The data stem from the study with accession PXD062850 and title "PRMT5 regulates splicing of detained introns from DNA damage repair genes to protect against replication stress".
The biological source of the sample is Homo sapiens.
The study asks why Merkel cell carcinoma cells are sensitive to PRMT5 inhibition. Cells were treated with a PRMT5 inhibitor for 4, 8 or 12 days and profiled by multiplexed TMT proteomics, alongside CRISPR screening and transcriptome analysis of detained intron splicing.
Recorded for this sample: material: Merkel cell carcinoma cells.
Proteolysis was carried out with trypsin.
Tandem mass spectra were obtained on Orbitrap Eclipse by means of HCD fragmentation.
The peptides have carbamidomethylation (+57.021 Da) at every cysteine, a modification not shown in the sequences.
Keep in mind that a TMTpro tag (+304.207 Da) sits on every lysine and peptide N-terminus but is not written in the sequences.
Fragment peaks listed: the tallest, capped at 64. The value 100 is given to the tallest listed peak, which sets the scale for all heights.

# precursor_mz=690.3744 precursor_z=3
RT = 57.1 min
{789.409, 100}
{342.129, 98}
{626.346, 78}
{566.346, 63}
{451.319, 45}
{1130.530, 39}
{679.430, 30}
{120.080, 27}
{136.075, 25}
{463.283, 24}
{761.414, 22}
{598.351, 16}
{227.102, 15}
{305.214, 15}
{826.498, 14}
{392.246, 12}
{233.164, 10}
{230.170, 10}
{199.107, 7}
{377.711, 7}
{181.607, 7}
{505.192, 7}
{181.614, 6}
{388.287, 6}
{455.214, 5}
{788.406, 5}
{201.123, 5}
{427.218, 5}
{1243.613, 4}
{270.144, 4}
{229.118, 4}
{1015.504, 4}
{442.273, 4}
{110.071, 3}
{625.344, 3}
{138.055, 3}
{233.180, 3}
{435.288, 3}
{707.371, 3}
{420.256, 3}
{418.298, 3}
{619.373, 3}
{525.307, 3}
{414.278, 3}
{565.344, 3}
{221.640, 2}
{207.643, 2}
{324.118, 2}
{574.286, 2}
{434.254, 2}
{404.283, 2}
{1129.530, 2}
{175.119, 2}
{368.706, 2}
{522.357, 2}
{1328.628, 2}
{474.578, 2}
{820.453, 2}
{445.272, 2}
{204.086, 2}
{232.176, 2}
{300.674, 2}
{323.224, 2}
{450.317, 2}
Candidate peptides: {"SAYYPEDLFIDK": 0.99}
Formula: C85[13C]14H147N15[15N]4O28
Calculated monoisotopic mass: 2068.1014 Da
Mass error: -0.0 ppm
Bonds covered: 10 of 11
Source protein: Glypican-3 (GPC3, P51654)
Organism: Homo sapiens
Order taken from the database: P5-E6
Explained peaks:
y1	451.319
y2	566.346
y3	679.430
y4	826.498
b1	392.246
b2	463.283
b3	626.346
b4	789.409
b6	1015.504
b7	1130.530
b8	1243.613
b2-H2O	445.272
a2	435.288
a3	598.351
a4	761.414
internal PE-CO	199.107
internal DL-CO	201.123
internal PE	227.102
internal DL	229.118
internal PED-H2O	324.118
internal PED	342.129
internal PEDL	455.214
internal YPED	505.192
immonium F	120.080
immonium Y	136.075
cleaved tag	305.214